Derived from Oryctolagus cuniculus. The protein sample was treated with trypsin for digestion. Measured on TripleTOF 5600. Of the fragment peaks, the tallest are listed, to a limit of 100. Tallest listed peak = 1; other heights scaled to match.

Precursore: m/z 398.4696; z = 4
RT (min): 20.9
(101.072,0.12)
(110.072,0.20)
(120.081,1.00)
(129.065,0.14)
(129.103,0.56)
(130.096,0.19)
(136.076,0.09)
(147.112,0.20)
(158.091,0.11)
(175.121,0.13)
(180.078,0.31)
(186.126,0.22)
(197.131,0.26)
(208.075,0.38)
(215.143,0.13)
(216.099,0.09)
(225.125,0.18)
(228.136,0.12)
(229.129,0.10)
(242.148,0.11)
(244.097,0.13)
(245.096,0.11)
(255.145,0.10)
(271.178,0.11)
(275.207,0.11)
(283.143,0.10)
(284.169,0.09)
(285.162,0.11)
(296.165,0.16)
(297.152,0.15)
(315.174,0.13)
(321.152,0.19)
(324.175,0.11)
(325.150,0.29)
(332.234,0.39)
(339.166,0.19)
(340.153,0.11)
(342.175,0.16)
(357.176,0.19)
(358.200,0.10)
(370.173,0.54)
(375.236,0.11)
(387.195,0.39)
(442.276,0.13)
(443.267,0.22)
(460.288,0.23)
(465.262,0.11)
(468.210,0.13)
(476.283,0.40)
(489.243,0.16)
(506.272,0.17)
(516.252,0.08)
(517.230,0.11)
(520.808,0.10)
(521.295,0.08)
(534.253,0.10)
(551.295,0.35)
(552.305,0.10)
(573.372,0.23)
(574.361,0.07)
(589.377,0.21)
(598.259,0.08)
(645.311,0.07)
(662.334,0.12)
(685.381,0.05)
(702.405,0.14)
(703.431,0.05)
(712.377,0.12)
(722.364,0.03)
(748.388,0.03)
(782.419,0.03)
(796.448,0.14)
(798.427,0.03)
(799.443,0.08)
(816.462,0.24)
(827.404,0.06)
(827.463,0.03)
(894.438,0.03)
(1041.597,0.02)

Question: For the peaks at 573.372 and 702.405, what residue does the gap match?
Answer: The separation is 129.033, consistent with glutamate (E) at residue mass 129.043.

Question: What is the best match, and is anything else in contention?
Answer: KGSNFQLNELQGKK [99%]

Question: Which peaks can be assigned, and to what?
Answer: 101.07 -> Q immonium | 120.08 -> F immonium | 129.10 -> y1-18 | 147.11 -> y1 | 186.13 -> b2 | 255.15 -> b3-18 | 275.21 -> y2 | 332.23 -> y3 | 339.17 -> internal-LNE-18 | 357.18 -> internal-LNE | 370.17 -> b4-17 | 387.20 -> b4 | 442.28 -> y4-18 | 443.27 -> y4-17 | 460.29 -> y4 | 516.25 -> b5-18 | 573.37 -> y5 | 645.31 -> b6-17 | 662.33 -> b6 | 685.38 -> y6-17 | 702.41 -> y6 | 799.44 -> y7-17 | 816.46 -> y7